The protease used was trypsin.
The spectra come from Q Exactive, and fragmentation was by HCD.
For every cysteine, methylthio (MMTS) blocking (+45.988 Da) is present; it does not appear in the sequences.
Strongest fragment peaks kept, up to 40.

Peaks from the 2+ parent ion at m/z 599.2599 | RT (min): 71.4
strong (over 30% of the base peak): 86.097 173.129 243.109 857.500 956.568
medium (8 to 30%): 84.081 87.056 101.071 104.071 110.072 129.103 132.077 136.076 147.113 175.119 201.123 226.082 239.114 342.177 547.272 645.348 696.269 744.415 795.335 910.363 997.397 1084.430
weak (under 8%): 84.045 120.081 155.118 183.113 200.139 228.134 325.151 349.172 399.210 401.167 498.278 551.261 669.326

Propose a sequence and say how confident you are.
LSSDVCPTSDK - 99%

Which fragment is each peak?
84.081 Imm-K-NH3 | 86.097 Imm-L/I | 129.103 y_1-H2O | 147.113 y_1 | 173.129 a_2 | 183.113 b_2-H2O | 201.123 b_2 | 349.172 y_3 | 401.167 internal PTSD | 547.272 y_5 | 696.269 y_6 | 795.335 y_7 | 910.363 y_8 | 997.397 y_9 | 1084.430 y_10
Apparently also in the isolation window: NQVLVFVHSR (2+, m/z 599.84): 175.119 y_1 | 243.109 b_2 | 342.177 b_3 | 399.210 y_3 | 498.278 y_4 | 645.348 y_5 | 744.415 y_6 | 857.500 y_7 | 956.568 y_8